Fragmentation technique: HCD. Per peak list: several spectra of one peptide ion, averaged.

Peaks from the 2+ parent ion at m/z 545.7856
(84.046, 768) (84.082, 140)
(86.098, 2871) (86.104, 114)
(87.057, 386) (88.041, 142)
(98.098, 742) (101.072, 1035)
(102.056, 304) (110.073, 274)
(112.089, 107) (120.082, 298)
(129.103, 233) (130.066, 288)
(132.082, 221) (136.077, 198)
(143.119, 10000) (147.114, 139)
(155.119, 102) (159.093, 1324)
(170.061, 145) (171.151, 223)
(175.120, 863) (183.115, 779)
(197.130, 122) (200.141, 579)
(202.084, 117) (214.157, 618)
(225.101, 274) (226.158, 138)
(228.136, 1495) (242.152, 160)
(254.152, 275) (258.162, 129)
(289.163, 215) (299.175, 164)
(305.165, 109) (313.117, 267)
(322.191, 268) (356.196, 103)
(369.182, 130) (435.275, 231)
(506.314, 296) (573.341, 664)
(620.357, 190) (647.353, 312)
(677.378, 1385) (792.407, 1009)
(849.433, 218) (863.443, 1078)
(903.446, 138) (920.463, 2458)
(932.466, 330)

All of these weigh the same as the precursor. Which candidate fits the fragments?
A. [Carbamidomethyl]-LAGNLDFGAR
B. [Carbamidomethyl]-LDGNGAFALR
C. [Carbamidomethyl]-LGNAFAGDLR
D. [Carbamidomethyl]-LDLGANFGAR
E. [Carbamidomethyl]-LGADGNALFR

Select E ([Carbamidomethyl]-LGADGNALFR). A count of matched b and y ions gives 6 for A, 3 for B, 4 for C, 2 for D and 11 for E.

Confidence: secure
Interpreted peaks: imm(L/I) = 86.10; imm(N) = 87.06; imm(D) = 88.04; imm(R-NH3) = 112.09; imm(F) = 120.08; a1 = 143.12; y1 = 175.12; a2 = 200.14; b2 = 228.14; b3 = 299.18; y2-NH3 = 305.17; y2 = 322.19; internal-GNAL = 356.20; y3 = 435.28; y4 = 506.31; y5 = 620.36; y6 = 677.38; y7 = 792.41; y8 = 863.44; y9-NH3 = 903.45; y9 = 920.46